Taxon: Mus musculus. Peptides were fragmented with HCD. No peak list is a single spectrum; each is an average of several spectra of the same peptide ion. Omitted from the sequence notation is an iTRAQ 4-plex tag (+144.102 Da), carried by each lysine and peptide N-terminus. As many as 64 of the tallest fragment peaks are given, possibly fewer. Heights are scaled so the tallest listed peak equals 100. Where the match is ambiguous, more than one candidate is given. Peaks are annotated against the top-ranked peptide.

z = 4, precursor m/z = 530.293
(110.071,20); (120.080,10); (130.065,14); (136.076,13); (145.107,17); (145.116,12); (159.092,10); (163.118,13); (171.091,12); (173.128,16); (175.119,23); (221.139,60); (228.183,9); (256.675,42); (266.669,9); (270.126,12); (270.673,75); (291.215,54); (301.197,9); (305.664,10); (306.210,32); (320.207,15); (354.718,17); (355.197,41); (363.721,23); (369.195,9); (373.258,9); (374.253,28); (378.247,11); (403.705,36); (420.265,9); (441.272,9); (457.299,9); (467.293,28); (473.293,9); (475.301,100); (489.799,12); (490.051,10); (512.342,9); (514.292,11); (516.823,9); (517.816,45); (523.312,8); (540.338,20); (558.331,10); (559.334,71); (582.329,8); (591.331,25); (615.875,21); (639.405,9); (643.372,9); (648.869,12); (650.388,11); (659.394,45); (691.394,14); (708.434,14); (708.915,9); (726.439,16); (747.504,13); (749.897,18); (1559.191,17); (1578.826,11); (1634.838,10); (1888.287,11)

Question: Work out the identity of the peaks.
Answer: {"y1 +K": 291.22, "y2 +S": 378.25, "y3 +P": 475.30, "y4 +K": 747.50, "y4++": 374.25, "y5++ +W": 467.29, "y6++ +T": 517.82, "y7++ +M(ox)": 591.33, "y9++ +SL": 691.39, "b3++ +RAS(ph)": 270.13, "b5++ +VV": 369.20, "y7-CH4SO++": 559.33, "y7-H2O++": 582.33, "y9-CH4SO++": 659.39, "b3-H3PO4": 441.27, "b3-H3PO4++": 221.14, "b4-H3PO4": 540.34, "b4-H3PO4++": 270.67, "b5-H3PO4": 639.41, "b5-H3PO4++": 320.21, "b6-H3PO4": 726.44, "b6-H3PO4++": 363.72, "b6-H2O++": 403.71, "b7-H3PO4++": 420.27, "prec-CH4SO++++": 514.29, "int. WKPS": 643.37, "imm. W": 159.09, "tag ion": 145.11}

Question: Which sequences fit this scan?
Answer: RAS(ph)VVSLM(ox)TWKPSK [0.99]

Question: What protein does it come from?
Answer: Protein EVI2B (Evi2b, Q8VD58), residues 267 to 280.

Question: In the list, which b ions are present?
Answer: b3 and b5.